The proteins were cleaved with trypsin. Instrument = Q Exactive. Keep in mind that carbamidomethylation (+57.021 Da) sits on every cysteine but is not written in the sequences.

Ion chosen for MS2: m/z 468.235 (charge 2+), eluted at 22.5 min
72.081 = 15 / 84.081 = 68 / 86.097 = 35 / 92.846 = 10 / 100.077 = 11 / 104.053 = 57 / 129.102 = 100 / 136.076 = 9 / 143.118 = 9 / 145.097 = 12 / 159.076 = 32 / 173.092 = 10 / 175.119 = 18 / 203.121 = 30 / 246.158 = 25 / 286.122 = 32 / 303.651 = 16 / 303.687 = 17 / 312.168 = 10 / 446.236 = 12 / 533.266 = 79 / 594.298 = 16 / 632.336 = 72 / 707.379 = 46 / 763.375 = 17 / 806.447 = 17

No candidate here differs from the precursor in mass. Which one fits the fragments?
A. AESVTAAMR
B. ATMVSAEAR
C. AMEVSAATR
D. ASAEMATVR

ATMVSAEAR, option B.

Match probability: 99%
Fragment ions: 533.27 y5 | 632.34 y6 | 104.05 imm. M | 286.12 b3-H2O | 159.08 SA internal | 246.16 y2 | 175.12 y1 | 763.38 y7 | 72.08 imm. V | 145.10 a2 | 446.24 y4 | 173.09 b2